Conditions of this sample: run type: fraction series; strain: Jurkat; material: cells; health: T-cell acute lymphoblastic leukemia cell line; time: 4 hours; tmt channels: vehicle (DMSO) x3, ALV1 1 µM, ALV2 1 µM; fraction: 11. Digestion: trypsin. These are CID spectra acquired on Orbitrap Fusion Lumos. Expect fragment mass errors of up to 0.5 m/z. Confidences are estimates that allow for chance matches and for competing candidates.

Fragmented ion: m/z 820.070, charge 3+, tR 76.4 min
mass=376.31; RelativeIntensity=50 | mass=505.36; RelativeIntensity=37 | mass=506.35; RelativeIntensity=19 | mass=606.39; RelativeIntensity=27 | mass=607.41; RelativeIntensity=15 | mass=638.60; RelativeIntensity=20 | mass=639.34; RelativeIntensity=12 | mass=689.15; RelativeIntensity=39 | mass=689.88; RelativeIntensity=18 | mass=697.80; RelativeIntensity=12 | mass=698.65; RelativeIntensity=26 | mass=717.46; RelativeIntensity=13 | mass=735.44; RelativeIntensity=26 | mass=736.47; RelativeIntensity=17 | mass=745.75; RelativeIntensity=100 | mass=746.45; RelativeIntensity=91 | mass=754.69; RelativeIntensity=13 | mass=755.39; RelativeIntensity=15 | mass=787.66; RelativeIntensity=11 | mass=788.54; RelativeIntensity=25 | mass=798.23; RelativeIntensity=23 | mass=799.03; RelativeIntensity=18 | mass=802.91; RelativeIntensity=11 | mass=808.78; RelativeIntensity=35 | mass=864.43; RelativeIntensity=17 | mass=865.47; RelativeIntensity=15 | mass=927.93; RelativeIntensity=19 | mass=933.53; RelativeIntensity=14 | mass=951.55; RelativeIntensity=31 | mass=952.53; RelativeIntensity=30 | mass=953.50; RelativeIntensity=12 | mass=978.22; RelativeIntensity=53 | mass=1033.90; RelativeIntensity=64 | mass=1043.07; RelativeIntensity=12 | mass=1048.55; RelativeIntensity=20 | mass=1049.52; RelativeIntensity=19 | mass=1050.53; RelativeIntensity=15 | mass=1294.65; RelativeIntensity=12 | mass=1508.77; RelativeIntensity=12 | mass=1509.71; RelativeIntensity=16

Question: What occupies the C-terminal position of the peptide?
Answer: Lysine (K).

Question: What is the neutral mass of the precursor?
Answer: Using (m/z − 1.00728) × 3, the mass is 2457.188 Da.

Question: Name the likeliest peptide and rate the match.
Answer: [TMT6plex]-C[Carbamidomethyl]DVDETVSSATLSEETEK[TMT6plex]
Conf.: confident

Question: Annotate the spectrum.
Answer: 376.31 -> y1, 505.36 -> y2, 606.39 -> y3, 638.60 -> b10-18^2, 689.15 -> b11-18^2, 697.80 -> b11^2, 717.46 -> y4-18, 735.44 -> y4, 746.45 -> y12-18^2, 754.69 -> b12^2, 755.39 -> y12^2, 798.23 -> b13^2, 864.43 -> y5, 927.93 -> y15^2, 933.53 -> y6-18, 951.55 -> y6, 1048.55 -> b7, 1509.71 -> y12

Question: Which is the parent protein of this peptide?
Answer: TATA-binding protein-associated factor 172 (BTAF1, O14981), residues 1542 to 1559.